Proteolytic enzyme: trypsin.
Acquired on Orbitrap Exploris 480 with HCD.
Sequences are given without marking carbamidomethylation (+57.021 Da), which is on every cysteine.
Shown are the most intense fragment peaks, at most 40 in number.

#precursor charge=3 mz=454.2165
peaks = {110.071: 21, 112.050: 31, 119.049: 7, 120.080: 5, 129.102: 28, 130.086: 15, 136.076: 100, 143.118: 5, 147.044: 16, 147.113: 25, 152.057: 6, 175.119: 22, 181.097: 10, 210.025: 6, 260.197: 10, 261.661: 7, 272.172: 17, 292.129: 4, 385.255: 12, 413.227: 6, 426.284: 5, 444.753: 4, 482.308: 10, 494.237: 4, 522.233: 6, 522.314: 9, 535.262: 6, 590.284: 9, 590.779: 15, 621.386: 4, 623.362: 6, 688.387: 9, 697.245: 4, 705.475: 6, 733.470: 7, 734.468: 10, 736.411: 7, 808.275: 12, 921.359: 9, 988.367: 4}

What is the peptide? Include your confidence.
#1 YQDEHGEEILK (secure)

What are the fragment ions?
m/z 110.071: Imm-H
m/z 129.102: y1-H2O+
m/z 130.086: y1-NH3+
m/z 136.076: Imm-Y
m/z 147.113: y1+
m/z 260.197: y2+
m/z 292.129: b2+
m/z 413.227: y7++
m/z 535.262: y9++
m/z 590.284: y10-H2O++
m/z 590.779: y10-NH3++
m/z 688.387: y6+
m/z 988.367: b8+

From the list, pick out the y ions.
y1, y2, y6, y7 and y9.